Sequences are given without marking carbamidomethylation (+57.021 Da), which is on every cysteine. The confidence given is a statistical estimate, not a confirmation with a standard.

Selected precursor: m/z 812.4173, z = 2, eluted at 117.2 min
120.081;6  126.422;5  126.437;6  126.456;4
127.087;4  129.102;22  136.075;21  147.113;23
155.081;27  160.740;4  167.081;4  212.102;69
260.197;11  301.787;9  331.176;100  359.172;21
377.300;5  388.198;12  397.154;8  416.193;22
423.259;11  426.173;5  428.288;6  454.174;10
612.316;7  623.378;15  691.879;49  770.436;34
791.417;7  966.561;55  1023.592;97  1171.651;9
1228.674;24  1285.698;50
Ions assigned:
y1	147.113
y2	260.197
y3	423.259
y5	623.378
y6	770.436
y8	966.561
y9	1023.592
b4	397.154
b5	454.174
y1-H2O	129.102
internal-PGG	212.102
internal-PGGF	359.172
internal-PGGFG	416.193
imm(F)	120.081
imm(Y)	136.075
Likeliest peptide: [Gln->pyro-Glu]-QMPGGFGPVFSLYLK [near certain]
Theoretical neutral mass: 1622.8167 Da
Mass error: +2.1 ppm
Cleavages seen: 9 of 14
Organism: Sordaria macrospora
Neutral mass: 1622.820 Da
Residues whose order the peaks leave open: Q1-G4, P8-V9, S11-L12

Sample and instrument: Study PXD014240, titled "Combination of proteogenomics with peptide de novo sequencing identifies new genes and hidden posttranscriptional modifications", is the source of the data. Origin (species): Sordaria macrospora. Sample conditions: strain: R19027 (wild type); genotype: wild type; genome: PRJNA391581; material: mycelium; time: 7 days; medium: BMM liquid medium; method: trypsin digestion, pH 8. Proteins were digested with trypsin.